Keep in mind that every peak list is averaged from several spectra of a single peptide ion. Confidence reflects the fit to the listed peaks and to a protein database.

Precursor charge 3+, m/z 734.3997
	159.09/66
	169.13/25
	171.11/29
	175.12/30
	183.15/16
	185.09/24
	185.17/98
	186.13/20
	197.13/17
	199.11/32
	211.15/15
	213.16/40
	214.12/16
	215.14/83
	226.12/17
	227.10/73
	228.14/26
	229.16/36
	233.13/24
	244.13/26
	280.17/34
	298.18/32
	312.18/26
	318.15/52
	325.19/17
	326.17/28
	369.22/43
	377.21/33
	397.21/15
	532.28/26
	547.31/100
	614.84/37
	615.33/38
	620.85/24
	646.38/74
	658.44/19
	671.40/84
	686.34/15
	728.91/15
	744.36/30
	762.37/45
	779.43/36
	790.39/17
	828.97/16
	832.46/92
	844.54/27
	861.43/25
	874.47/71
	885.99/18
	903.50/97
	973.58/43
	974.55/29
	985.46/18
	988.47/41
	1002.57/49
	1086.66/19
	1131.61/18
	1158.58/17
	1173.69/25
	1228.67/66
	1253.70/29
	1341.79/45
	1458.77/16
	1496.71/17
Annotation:
  175.12 y1
  658.44 y5
  844.54 y7
  973.58 y8
  1086.66 y9
  1173.69 y10
  1341.79 y12
  671.40 y12^2
  728.91 y13^2
  779.43 y14^2
  828.97 y15^2
  885.99 y16^2
  171.11 b2
  318.15 b3
  369.22 internal PASI
Candidate: GLM[Oxidation]LNVTDPASIESVLEKIR
How sure: 99%
Alternatives: none found
Chemical formula: C95H165N25O32S
Protein match: 3-oxoacyl-[acyl-carrier-protein] reductase FabG (fabG, P0AEK2)
Location: 55-74
Organism: Escherichia coli
Order taken from the database: G1-L2, P9-A10, S14-V15, L16-I19

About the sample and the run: organism=Escherichia coli. The fragmentation method was HCD.